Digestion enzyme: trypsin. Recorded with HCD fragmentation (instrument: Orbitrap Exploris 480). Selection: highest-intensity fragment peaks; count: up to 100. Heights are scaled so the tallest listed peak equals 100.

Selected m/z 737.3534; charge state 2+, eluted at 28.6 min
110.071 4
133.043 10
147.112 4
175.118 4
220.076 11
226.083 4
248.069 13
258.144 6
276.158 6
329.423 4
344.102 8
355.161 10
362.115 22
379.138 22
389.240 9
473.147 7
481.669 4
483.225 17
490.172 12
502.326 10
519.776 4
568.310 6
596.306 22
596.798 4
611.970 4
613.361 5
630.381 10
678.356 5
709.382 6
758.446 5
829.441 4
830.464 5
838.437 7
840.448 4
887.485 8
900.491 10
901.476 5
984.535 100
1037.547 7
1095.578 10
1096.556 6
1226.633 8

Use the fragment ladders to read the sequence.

In neutral form, the 2+ precursor at m/z 737.3534 has a mass of 1472.692 Da.

The y ions, taken from the C-terminus, build up from water plus a proton (19.018):
y1 147.112: +128.094 = K
y2 276.158: +129.046 = E
y3 389.240: +113.082 = L/I
y4 502.326: +113.086 = L/I
y5 630.381: +128.055 = Q
y6 758.446: +128.065 = Q
y7 887.485: +129.039 = E
y8 984.535: +97.050 = P
y10 1226.633: +242.098 = maybe N + Q; order not shown
The gap from the last y ion to the whole peptide (MH+) is 247.07, which corresponds to maybe C(+57.02) + S; order not shown

b ions, from the N-terminus, starting at a proton (1.007):
b2 248.069: +247.062 = maybe C(+57.02) + S; order not shown
b3 362.115: +114.046 = N
b4 490.172: +128.057 = Q

So far the sequence reads (247.062 Da)NQPEQQLLEK, with masses in place of the unread parts. Each L may be isoleucine.

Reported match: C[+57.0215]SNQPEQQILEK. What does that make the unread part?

247.062 Da is C[+57.0215]S, whose residues add up to 247.063.
Calculated mass 1472.693 Da; observed 1472.692 Da.

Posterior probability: 99%
Fragment matches: 984.535: y8 | 362.115: b3 | 596.306: PEQQI internal | 248.069: b2 | 490.172: b4 | 220.076: a2 | 630.381: y5 | 133.043: a1 | 1095.578: y9-NH3 | 502.326: y4 | 355.161: QPE internal | 389.240: y3 | 344.102: b3-H2O | 887.485: y7 | 1226.633: y10 | 473.147: b4-NH3 | 258.144: y2-H2O | 276.158: y2 | 758.446: y6 | 613.361: y5-NH3 | 147.112: y1